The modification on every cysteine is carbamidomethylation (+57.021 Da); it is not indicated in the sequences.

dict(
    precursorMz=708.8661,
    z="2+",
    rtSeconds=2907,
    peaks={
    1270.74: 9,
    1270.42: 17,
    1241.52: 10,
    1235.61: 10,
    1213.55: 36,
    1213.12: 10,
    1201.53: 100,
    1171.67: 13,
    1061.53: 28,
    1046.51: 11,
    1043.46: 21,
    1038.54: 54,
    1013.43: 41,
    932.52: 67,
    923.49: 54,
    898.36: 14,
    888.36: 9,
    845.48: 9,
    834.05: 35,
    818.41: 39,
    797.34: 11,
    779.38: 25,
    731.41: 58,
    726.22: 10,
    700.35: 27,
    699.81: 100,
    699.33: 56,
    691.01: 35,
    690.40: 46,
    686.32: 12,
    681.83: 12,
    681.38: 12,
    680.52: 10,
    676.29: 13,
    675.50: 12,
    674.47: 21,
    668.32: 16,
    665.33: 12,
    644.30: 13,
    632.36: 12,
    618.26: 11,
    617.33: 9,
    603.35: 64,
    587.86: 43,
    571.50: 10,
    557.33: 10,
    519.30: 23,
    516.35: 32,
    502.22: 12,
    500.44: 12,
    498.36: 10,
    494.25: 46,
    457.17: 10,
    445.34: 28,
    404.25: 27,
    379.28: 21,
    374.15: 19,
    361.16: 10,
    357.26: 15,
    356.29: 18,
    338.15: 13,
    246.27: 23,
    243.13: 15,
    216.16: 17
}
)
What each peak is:
246.27  y2 +VK
374.15  y3 +Q
445.34  y4 +A
516.35  y5 +A
603.35  y6 +S
674.47  y7 +A
731.41  y8 +G
818.41  y9 +S
932.52  y10 +N
1061.53  y11 +E
587.86  y12++ +L
644.30  y13++ +L
243.13  b2 +EL
686.32  b6
1043.46  b11
1171.67  b12 +Q
498.36  y5-H2O
668.32  b6-H2O
797.34  b8-NH3
356.29  b3 or y3-H2O
1270.74  b13 or y13-NH3
699.81  p-H2O++
675.50  y7 isotope
Hits:
1. ELLENSGASAAQVK (0.99)
PTMs: none
Error: -5.6 ppm
Intensity explained: 42%
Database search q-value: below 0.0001
Source protein: Vacuolar protein sorting-associated protein 45 (AB1Y20_012903, A0AB34IJQ6)
Location: 535-548
Organism: Prymnesium parvum

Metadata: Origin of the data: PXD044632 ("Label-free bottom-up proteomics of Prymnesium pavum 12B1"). The material is from Prymnesium parvum. Experimental condition: strain: 12B1; material: lyophilized cell pellet; extract: tryptic peptides (urea/SDS lysate). Proteins were proteolysed with trypsin. Instrument: Orbitrap Fusion; fragmentation: CID. The fragment scans are low resolution (about ±0.5 m/z).